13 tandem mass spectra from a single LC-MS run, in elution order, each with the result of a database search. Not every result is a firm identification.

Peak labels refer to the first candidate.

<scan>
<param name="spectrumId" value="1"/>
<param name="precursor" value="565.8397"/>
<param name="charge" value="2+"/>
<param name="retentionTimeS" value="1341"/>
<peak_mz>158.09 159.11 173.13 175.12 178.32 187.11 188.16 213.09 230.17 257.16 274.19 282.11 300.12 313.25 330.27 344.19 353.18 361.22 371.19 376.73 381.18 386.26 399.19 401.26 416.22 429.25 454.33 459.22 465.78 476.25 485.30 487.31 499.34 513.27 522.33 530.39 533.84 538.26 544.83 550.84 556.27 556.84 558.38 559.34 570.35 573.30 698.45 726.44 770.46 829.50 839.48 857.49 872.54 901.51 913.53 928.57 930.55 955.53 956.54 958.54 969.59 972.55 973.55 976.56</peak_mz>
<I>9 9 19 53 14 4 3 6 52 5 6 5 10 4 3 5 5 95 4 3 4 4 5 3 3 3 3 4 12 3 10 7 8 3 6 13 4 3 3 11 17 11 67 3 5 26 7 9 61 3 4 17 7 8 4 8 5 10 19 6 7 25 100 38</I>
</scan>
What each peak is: 158.09 (y1-NH3); 159.11 (SV-CO internal); 173.13 (a2); 175.12 (y1); 187.11 (SV internal); 213.09 (PD internal); 230.17 (intact tag); 257.16 (y2-NH3); 274.19 (y2); 282.11 (PDS-H2O internal); 300.12 (PDS internal); 344.19 (y3-NH3); 361.22 (y3); 376.73 (b5-H2O++); 399.19 (PDSV internal); 429.25 (b6++); 459.22 (y4-NH3); 465.78 (y6++); 476.25 (y4); 522.33 (y7++); 530.39 (a3); 556.27 (y5-NH3); 556.84 (precursor-H2O++); 558.38 (b3); 570.35 (K[+229.1629]PD internal); 573.30 (y5); 770.46 (b5); 829.50 (a6); 839.48 (b6-H2O); 857.49 (b6); 913.53 (y6-NH3); 930.55 (y6)
Peptide call: SLK[+229.1629]PDSVR [0.99]
Mods: a TMT 6/10/11-plex tag on K3
Intensity explained: 61%
Order taken from the database: none

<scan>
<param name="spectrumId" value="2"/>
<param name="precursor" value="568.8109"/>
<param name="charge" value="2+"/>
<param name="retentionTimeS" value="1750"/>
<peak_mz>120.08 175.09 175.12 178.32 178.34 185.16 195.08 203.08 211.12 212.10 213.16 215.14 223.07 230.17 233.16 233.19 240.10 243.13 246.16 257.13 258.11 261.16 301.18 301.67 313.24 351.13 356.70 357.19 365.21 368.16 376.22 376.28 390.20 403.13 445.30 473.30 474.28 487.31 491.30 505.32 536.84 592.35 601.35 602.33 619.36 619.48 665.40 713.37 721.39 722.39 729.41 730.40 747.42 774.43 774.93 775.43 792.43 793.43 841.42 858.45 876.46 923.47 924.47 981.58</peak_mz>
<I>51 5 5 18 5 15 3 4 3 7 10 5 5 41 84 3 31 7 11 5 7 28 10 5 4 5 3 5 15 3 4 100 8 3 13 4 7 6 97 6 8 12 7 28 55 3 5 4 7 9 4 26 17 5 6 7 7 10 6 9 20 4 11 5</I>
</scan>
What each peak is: 120.08 (immonium F); 215.14 (a2); 230.17 (intact tag); 243.13 (b2); 365.21 (y4-H2O++); 376.28 (y1); 390.20 (b3); 487.31 (y2-H2O); 505.32 (y2); 601.35 (y3-H2O); 602.33 (y3-NH3); 619.36 (y3); 729.41 (y4-H2O); 730.40 (y4-NH3); 747.42 (y4)
Peptide call: EIFQNEK[+229.1629] [0.98]
Mods: a TMT 6/10/11-plex tag on K7
Intensity explained: 40%
Protein: NAD(P) transhydrogenase, mitochondrial (NNT, Q13423)
Protein's organism: Homo sapiens
Order taken from the database: E1-I2

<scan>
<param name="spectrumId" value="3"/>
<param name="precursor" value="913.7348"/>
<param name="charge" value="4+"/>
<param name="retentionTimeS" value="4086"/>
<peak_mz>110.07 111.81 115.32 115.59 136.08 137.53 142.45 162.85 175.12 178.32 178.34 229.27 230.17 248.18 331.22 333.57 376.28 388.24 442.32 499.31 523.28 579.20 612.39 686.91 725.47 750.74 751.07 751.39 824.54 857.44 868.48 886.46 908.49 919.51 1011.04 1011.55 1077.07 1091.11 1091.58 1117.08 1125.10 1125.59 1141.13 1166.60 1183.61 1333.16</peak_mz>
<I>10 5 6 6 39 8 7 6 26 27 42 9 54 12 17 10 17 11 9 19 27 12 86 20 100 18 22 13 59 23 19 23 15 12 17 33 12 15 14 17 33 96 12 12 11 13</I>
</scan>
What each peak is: 110.07 (immonium H); 136.08 (immonium Y); 175.12 (y1); 230.17 (intact tag); 331.22 (b1); 499.31 (b3); 523.28 (y4); 612.39 (b4); 725.47 (b5); 824.54 (b6); 1011.04 (y15++); 1011.55 (y15++ M+1); 1125.10 (y17++); 1125.59 (y17++ M+1)
Peptide call: [+229.1629]-TPALIVYGDQDPMGQTSFEHLK[+229.1629]QLPNHR picked at isotope +1 [0.90]
Mods: a TMT 6/10/11-plex tag on the N-terminus and a TMT 6/10/11-plex tag on K22
Intensity explained: 57%
Protein: Putative protein-lysine deacylase ABHD14B (ABHD14B, Q96IU4)
Protein's organism: Homo sapiens
Order taken from the database: P2-A3, Y7-D11, P12-M13, G14-L24, P25-H27

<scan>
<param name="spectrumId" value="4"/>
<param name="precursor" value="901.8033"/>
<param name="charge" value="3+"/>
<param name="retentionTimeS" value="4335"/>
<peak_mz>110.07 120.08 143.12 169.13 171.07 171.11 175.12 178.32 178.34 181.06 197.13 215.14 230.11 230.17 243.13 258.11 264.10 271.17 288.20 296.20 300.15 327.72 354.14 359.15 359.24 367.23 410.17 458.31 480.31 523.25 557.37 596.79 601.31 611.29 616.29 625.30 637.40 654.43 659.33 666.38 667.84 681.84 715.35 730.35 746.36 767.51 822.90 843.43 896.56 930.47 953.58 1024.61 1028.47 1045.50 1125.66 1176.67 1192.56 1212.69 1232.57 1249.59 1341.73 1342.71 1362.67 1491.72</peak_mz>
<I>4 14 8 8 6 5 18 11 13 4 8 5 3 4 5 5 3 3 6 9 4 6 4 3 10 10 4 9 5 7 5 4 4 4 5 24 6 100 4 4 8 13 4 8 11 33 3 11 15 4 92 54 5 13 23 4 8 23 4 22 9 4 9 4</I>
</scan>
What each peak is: 110.07 (immonium H); 120.08 (immonium F); 143.12 (GL-CO internal); 169.13 (PV-CO internal); 171.11 (GL internal); 175.12 (y1); 197.13 (PV internal); 215.14 (EL-CO internal); 230.11 (TAG internal); 230.17 (intact tag); 243.13 (EL internal); 258.11 (AGE internal); 271.17 (y2-NH3); 288.20 (y2); 296.20 (PVV internal); 300.15 (GLE internal); 327.72 (y6++); 354.14 (SHE internal); 359.15 (TAGE internal); 359.24 (y3); 367.23 (PVVA internal); 458.31 (y4); 480.31 (PVVAI internal); 523.25 (b7++); 557.37 (y5); 596.79 (b8++); 616.29 (b9-H2O++); 625.30 (b9++); 637.40 (y6-NH3); 654.43 (y6); 681.84 (b10++); 746.36 (b11++); 767.51 (y7); 896.56 (y8); 930.47 (b6); 953.58 (y9); 1024.61 (y10); 1045.50 (b7); 1125.66 (y11); 1192.56 (b8); 1212.69 (y12); 1249.59 (b9); 1341.73 (y13); 1362.67 (b10); 1491.72 (b11)
Peptide call: [+229.1629]-FSHELSDFGLESTAGEIPVVAIR [0.90]
Mods: a TMT 6/10/11-plex tag on the N-terminus
Intensity explained: 85%
Protein: Protein disulfide-isomerase A3 (PDIA3, P30101)
Protein's organism: Homo sapiens
Termini: one end was not made by the enzyme
Order taken from the database: F1-S6

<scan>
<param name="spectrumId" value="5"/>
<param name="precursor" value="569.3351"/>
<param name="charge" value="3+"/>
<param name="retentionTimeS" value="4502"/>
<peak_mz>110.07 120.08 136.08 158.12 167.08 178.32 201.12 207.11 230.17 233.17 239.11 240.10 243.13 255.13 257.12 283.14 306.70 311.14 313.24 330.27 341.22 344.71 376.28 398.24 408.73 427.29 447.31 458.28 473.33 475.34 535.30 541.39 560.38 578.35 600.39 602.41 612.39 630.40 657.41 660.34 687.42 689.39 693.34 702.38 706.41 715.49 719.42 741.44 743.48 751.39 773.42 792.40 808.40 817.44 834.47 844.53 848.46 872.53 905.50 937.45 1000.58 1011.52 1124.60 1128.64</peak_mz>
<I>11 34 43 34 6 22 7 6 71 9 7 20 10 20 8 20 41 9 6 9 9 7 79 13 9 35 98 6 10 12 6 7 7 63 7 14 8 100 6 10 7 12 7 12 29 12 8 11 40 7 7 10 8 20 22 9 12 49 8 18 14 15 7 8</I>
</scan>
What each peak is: 230.17 (intact tag); 243.13 (LE internal); 257.12 (QQ internal); 306.70 (b3-H2O++); 376.28 (y1); 447.31 (y2); 578.35 (y3); 602.41 (a3); 612.39 (b3-H2O); 630.40 (b3); 689.39 (y4-NH3); 706.41 (y4); 715.49 (a4); 743.48 (b4); 817.44 (y5-NH3); 834.47 (y5); 844.53 (a5); 872.53 (b5); 1000.58 (b6); 1128.64 (b7)
Peptide call: [+229.1629]-ISK[+72.0211]LEQQMAK[+229.1629] [0.75]

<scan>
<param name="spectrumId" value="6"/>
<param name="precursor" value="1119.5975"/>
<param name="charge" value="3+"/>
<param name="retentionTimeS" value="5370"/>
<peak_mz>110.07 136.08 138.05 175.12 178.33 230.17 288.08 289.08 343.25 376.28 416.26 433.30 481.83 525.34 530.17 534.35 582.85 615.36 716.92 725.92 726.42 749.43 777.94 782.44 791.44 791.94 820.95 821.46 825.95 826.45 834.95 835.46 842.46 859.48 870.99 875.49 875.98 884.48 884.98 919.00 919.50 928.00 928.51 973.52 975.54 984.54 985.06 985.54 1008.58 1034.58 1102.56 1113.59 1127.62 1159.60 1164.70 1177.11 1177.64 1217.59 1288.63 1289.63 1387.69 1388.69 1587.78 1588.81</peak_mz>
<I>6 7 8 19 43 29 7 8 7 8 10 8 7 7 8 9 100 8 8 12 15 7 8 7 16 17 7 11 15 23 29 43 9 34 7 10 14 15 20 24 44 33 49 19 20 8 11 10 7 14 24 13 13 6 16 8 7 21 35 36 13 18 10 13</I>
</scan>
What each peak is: 136.08 (immonium Y); 175.12 (y1); 230.17 (intact tag); 343.25 (b1); 416.26 (y4); 481.83 (b4++); 525.34 (b5++); 582.85 (b6++); 615.36 (y6); 716.92 (b10-H2O++); 725.92 (b10++); 726.42 (b10++ M+1); 782.44 (b11-H2O++); 791.44 (b11++); 791.94 (b11++ M+1); 825.95 (b12-H2O++); 826.45 (b12-H2O++ M+1); 834.95 (b12++); 835.46 (b12++ M+1); 859.48 (y8); 875.49 (b13-H2O++); 875.98 (b13-H2O++ M+1); 884.48 (b13++); 884.98 (b13++ M+1); 919.00 (b14-H2O++); 919.50 (b14-NH3++); 928.00 (b14++); 928.51 (b14++ M+1); 973.52 (y9); 975.54 (b15-H2O++); 984.54 (b15++); 1102.56 (y10); 1164.70 (b6); 1217.59 (y11); 1288.63 (y12); 1289.63 (y12 M+1); 1387.69 (y13); 1388.69 (y13 M+1)
Peptide call: [+229.1629]-LYK[+229.1629]VSN[+0.9840]GAGTMSVSLVADENPFAQGALR picked at isotope +2 [0.90]
Mods: a TMT 6/10/11-plex tag on the N-terminus, a TMT 6/10/11-plex tag on K3 and deamidation on N6
Intensity explained: 76%
Protein: Gelsolin (GSN, Q3SX14)
Protein's organism: Bos taurus
Order taken from the database: Y2-V4, G7-T10, P21-F22, A23-Q24, G25-L27

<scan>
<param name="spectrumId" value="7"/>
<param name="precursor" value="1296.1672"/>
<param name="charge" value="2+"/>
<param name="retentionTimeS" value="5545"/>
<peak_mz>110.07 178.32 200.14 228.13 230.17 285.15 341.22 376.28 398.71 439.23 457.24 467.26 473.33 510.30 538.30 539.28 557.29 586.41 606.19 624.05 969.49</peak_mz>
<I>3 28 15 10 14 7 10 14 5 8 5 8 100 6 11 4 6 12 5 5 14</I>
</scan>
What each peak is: 200.14 (a2); 228.13 (b2); 230.17 (intact tag); 341.22 (b3); 376.28 (y1); 473.33 (y2); 539.28 (b5-H2O); 557.29 (b5); 586.41 (y3)
Peptide call: NLITDIC[+57.0215]TEQC[+57.0215]TLSDQLLPK[+229.1629] [0.90]
Mods: carbamidomethylation on C7, carbamidomethylation on C11 and a TMT 6/10/11-plex tag on K20
Intensity explained: 64%
Protein: Nck-associated protein 1 (NCKAP1, Q9Y2A7)
Protein's organism: Homo sapiens
Order taken from the database: N1-L2, T4-D5, I6-L17

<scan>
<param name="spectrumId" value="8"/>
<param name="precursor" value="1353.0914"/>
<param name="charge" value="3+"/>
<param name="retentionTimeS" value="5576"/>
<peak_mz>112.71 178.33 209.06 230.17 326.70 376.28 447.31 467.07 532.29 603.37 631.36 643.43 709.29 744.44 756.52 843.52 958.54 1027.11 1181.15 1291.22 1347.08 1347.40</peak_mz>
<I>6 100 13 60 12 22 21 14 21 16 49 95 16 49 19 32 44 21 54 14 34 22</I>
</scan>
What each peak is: 230.17 (intact tag); 376.28 (y1); 447.31 (y2); 532.29 (b3); 603.37 (a4); 631.36 (b4); 643.43 (y4); 744.44 (b5); 756.52 (y5); 843.52 (b6); 958.54 (b7); 1027.11 (y15++); 1181.15 (b19++); 1347.08 (precursor-NH3+++)
Peptide call: [+229.1629]-STNVIVDSGGFDELGGLLK[+229.1629]PTVASQNQNLPVAK[+229.1629] picked at isotope +1 [0.90]
Mods: a TMT 6/10/11-plex tag on the N-terminus, a TMT 6/10/11-plex tag on K19 and a TMT 6/10/11-plex tag on K33
Intensity explained: 73%
Protein: Phosphatidylinositol-binding clathrin assembly protein (PICALM, Q13492)
Protein's organism: Homo sapiens
Order taken from the database: S1-N3, S8-L18, P20-N28, P30-V31

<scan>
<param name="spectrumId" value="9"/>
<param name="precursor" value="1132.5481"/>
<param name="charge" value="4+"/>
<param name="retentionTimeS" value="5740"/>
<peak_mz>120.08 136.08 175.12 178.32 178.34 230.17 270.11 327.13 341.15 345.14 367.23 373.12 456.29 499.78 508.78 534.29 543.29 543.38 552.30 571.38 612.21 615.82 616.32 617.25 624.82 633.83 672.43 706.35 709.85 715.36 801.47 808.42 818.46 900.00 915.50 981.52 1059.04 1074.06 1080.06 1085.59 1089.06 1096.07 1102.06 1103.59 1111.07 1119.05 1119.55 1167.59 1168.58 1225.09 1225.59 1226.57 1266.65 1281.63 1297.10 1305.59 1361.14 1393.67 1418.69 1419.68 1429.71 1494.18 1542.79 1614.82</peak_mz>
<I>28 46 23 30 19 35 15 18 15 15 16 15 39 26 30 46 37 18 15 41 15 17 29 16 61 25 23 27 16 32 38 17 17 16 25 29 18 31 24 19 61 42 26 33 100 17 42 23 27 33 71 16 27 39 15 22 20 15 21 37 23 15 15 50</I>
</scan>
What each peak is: 120.08 (immonium F); 136.08 (immonium Y); 175.12 (y1); 230.17 (intact tag); 270.11 (PDG internal); 327.13 (TEN-H2O internal); 341.15 (PDGA internal); 345.14 (TEN internal); 373.12 (C[+57.0215]PD internal); 456.29 (y4); 499.78 (b8-H2O++); 508.78 (b8++); 543.29 (b9-H2O++); 552.30 (b9++); 571.38 (b4); 617.25 (PDGAFE internal); 624.82 (b10-H2O++); 633.83 (b10++); 672.43 (b5); 706.35 (b11-H2O++); 709.85 (y11++); 715.36 (b11++); 801.47 (b6); 915.50 (b7); 981.52 (y8); 1085.59 (b9-H2O); 1103.59 (b9); 1119.05 (y19++); 1119.55 (y19++ M+1); 1167.59 (y9); 1225.09 (y21++); 1225.59 (y21++ M+1); 1266.65 (b10); 1281.63 (y10); 1418.69 (y11); 1429.71 (b11); 1542.79 (b12); 1614.82 (y13)
Peptide call: K[+229.1629]GGVTENTSYYIFTQC[+57.0215]PDGAFEAFPVHNWYNFTPLAR [0.90] / [+229.1629]-KGGVTENTSYYIFTQC[+57.0215]PDGAFEAFPVHNWYNFTPLAR [0.10]
Mods: a TMT 6/10/11-plex tag on K1 and carbamidomethylation on C16
Intensity explained: 61%
Protein: General transcription factor IIF subunit 1 (GTF2F1, P35269)
Protein's organism: Homo sapiens
Order taken from the database: K1-V4, F13-C16, P17-D18, G19-F24, P25-V26, Y30-T33, P34-A36

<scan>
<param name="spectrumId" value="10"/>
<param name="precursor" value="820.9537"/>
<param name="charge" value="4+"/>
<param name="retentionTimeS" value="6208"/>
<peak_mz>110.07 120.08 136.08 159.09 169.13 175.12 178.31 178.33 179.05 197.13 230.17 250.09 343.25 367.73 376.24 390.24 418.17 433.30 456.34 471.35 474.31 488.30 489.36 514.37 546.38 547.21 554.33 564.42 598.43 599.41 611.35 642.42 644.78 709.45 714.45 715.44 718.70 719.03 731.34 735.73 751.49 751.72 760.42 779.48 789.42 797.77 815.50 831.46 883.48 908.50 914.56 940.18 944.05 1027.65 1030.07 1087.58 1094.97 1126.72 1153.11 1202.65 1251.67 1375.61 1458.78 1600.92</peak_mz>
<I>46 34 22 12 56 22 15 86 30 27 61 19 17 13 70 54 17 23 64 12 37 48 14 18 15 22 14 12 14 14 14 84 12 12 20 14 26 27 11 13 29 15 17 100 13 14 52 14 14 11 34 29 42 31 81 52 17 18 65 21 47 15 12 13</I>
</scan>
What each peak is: 110.07 (immonium H); 159.09 (immonium W); 169.13 (PV-CO internal); 175.12 (y1); 197.13 (PV internal); 230.17 (intact tag); 343.25 (b1); 390.24 (b4++); 456.34 (b2); 488.30 (b6++); 514.37 (y4); 611.35 (b8++); 642.42 (b3); 714.45 (y6); 718.70 (b15+++); 751.72 (b16+++); 779.48 (b4); 789.42 (b17+++); 815.50 (y7); 914.56 (y8); 944.05 (y15++); 1027.65 (y9); 1030.07 (y17++); 1087.58 (y18++); 1126.72 (y10); 1153.11 (y19++); 1202.65 (y20++); 1458.78 (y13)
Peptide call: [+229.1629]-LLWHPVMN[+0.9840]GDK[+229.1629]AC[+57.0215]GDVLVTAELILR picked at isotope +1 [0.90]
Mods: a TMT 6/10/11-plex tag on the N-terminus, deamidation on N8, a TMT 6/10/11-plex tag on K11 and carbamidomethylation on C13
Intensity explained: 58%
Protein: Myoferlin (MYOF, Q9NZM1)
Protein's organism: Homo sapiens
Order taken from the database: G9-D10, K11-A12, C13-D15, A20-E21

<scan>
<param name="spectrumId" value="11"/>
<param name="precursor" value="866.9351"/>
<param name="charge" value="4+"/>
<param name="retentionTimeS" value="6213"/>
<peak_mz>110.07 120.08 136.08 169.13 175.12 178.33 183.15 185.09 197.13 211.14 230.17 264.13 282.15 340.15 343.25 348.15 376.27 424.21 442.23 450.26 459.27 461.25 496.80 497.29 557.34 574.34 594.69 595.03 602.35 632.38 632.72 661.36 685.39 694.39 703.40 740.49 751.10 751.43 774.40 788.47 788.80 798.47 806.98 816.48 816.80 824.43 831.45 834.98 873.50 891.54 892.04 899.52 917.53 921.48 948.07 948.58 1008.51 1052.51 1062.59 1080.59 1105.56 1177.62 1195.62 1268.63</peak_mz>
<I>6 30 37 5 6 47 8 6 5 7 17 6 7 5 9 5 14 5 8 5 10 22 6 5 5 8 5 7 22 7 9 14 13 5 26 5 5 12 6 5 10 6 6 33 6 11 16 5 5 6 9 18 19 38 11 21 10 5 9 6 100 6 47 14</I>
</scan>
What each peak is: 120.08 (immonium F); 136.08 (immonium Y); 175.12 (y1); 185.09 (PS internal); 230.17 (intact tag); 264.13 (PSP-H2O internal); 282.15 (PSP internal); 343.25 (b1); 348.15 (YPS internal); 442.23 (PTTAA internal); 461.25 (y4); 602.35 (b4); 661.36 (y6); 685.39 (b5-H2O); 703.40 (b5); 798.47 (b6-H2O); 816.48 (b6); 824.43 (y7); 899.52 (b7-H2O); 917.53 (b7); 921.48 (y8); 1008.51 (y9); 1062.59 (b8-H2O); 1080.59 (b8); 1105.56 (y10); 1177.62 (b9-H2O); 1195.62 (b9); 1268.63 (y11)
Peptide call: [+229.1629]-LAGMTLTYDPTTAAIQN[+0.9840]GFYPSPYSIATNR [0.85]
Mods: a TMT 6/10/11-plex tag on the N-terminus and deamidation on N17
Intensity explained: 64%
Protein: RNA-binding motif, single-stranded-interacting protein 1 (RBMS1, P29558)
Protein's organism: Homo sapiens
Order taken from the database: A2-M4, P10-F19, S25-I26, A27-N29

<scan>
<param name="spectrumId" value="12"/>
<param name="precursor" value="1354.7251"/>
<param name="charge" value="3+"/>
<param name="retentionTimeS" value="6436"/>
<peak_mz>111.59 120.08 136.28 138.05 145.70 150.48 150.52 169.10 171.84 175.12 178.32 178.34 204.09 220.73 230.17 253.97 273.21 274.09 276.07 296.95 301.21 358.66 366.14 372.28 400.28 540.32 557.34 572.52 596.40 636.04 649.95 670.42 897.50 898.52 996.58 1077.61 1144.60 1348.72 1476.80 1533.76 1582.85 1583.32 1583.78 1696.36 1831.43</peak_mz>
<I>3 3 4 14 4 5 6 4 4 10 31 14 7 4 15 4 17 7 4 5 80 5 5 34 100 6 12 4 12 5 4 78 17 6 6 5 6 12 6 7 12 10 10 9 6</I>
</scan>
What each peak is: 120.08 (immonium F); 169.10 (PA internal); 175.12 (y1); 230.17 (intact tag); 273.21 (a1); 301.21 (b1); 372.28 (a2); 400.28 (b2); 540.32 (y5-NH3); 557.34 (y5); 596.40 (b4); 670.42 (y6); 897.50 (b6); 996.58 (b7); 1348.72 (b24-NH3++)
Peptide call: [+229.1629]-AVPVWDVLASGYVSGAAREELLAEFGSGTLDLPALTR picked at isotope +2 [0.90]
Mods: a TMT 6/10/11-plex tag on the N-terminus
Intensity explained: 65%
Protein: Epiplakin (EPPK1, P58107)
Protein's organism: Homo sapiens
Order taken from the database: P3-V4, W5-D6, L8-D31, P33-T36

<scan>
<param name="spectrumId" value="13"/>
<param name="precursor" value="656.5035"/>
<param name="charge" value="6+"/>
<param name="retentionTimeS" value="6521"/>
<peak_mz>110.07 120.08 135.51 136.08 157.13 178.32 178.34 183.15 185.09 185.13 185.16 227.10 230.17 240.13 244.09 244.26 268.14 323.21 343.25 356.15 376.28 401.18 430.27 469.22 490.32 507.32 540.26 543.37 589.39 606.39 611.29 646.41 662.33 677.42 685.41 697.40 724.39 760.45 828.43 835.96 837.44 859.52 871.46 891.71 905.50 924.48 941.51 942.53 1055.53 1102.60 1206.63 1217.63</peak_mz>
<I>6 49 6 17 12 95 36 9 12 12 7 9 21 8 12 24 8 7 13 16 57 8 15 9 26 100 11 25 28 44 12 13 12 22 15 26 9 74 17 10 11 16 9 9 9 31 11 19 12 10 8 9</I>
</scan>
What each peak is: 120.08 (immonium F); 136.08 (immonium Y); 157.13 (LA-CO internal); 185.13 (LA internal); 227.10 (PE internal); 230.17 (intact tag); 244.09 (DGA internal); 343.25 (b1); 356.15 (PEE internal); 376.28 (y1); 490.32 (b2); 507.32 (y2); 589.39 (b3); 606.39 (y3); 646.41 (b4); 677.42 (y4); 760.45 (b5); 837.44 (y5); 859.52 (b6); 924.48 (y6); 1055.53 (y7); 1102.60 (b9); 1217.63 (b10)
Peptide call: [+229.1629]-IFVGNVDGADTTPEELAALFAPYGTVMSC[+57.0215]AVMK[+229.1629] picked at isotope +1 [0.90]
Mods: a TMT 6/10/11-plex tag on the N-terminus, carbamidomethylation on C29 and a TMT 6/10/11-plex tag on K33
Intensity explained: 58%
Protein: RNA-binding protein 14 (RBM14, Q96PK6)
Protein's organism: Homo sapiens
Order taken from the database: D7-A9, T11-V26

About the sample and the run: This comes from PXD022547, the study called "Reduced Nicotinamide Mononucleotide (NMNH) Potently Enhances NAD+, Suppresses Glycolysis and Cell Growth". Origin (species): Homo sapiens. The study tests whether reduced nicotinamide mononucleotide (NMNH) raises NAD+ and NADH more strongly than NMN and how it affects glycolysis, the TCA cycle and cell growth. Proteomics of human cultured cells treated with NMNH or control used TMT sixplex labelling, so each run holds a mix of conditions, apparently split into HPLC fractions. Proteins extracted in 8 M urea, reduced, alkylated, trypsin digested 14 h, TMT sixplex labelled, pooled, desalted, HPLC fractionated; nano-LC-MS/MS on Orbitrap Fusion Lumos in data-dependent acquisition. Experimental condition: material: cultured cells. Proteolysis was carried out with trypsin. The fragmentation method was HCD, and the measurements were made on Orbitrap Fusion Lumos.